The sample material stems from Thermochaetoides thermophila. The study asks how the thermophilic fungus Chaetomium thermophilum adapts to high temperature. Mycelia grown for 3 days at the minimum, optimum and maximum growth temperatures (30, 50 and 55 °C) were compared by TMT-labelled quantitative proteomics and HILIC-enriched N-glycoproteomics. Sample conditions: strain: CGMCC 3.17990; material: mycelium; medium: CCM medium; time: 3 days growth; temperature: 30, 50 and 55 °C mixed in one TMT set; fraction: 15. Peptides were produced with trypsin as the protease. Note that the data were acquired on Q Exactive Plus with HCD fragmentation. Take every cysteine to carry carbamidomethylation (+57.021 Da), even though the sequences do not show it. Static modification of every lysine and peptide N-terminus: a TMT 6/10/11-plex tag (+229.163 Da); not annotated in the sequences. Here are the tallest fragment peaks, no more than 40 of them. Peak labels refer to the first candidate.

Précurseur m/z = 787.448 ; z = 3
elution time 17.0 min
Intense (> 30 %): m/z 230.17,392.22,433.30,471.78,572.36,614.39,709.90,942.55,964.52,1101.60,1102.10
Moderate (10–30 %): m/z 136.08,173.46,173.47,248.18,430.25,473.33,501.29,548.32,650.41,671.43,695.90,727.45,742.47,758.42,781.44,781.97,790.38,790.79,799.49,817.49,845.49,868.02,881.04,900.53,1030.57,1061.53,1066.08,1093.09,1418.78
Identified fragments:
b10(2+)	709.90
y7	942.55
intact tag	230.17
y2	433.30
y7(2+)	471.78
b15(2+)	964.52
y6	845.49
precursor-18(3+)	781.44
b6	790.38
b2	430.25
b10	1418.78
y16(2+)	1030.57
b11(2+)	758.42
y3	548.32
y8(2+)	650.41
b9	1061.53
Matches:
- AESGSELGTKPPSIDGK (firm, 99%)
Chemical formula: C94[13C]12H177N22[15N]3O34 | Calculated monoisotopic mass: 2359.3203 Da | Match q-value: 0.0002 | Source protein: R3H domain-containing protein (CTHT_0052000, G0SDJ4) | Protein positions: 133-149 | Species: Chaetomium thermophilum | Measured neutral mass: 2359.322 Da